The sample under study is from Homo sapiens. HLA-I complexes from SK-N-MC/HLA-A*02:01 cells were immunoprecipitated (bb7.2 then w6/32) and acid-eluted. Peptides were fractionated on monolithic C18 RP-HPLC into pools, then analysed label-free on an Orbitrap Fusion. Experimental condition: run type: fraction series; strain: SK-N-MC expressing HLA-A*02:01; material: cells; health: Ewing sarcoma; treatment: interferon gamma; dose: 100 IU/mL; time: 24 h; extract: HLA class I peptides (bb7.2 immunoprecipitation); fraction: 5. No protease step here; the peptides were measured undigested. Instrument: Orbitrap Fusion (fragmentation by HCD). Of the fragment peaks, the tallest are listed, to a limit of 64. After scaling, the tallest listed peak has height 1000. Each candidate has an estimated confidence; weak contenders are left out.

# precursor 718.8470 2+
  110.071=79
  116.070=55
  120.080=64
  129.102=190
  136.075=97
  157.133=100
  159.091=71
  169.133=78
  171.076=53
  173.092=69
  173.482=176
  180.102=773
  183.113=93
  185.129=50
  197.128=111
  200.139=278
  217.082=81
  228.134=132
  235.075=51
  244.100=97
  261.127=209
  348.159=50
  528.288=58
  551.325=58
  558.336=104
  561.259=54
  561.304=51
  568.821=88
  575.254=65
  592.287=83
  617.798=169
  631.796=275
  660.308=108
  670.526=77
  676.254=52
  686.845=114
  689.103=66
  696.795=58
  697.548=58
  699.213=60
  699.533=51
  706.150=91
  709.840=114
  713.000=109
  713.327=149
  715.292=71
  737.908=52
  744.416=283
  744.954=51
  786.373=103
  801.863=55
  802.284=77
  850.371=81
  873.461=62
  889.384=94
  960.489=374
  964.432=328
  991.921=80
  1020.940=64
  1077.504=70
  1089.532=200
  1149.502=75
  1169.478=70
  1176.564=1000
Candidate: LM(+15.99)SESEWRNLGV 99%
Modified residues: oxidation on M2; Chemical formula: C61H97N17O21S; Precursor error: +2.0 ppm; Intensity explained: 39%; Cleavages seen: 9 of 11; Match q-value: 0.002; Protein match: Cyclin-dependent kinases regulatory subunit 1 (CKS1B, P61024); Position in protein: 37-48; Precursor neutral mass: 1435.679 Da; Order not shown by the fragments: L1-M2, R8-N9
Annotated peaks: {"1176.564": "y10", "960.489": "y8", "744.416": "y6", "631.796": "b10^2", "261.127": "b2", "1089.532": "y9", "709.840": "precursor-H2O^2", "686.845": "precursor-CH4SO^2", "197.128": "b2-CH4SO", "660.308": "b11^2", "558.336": "y5", "1149.502": "b9", "159.091": "immonium W", "575.254": "b9^2", "873.461": "y7", "348.159": "b3"}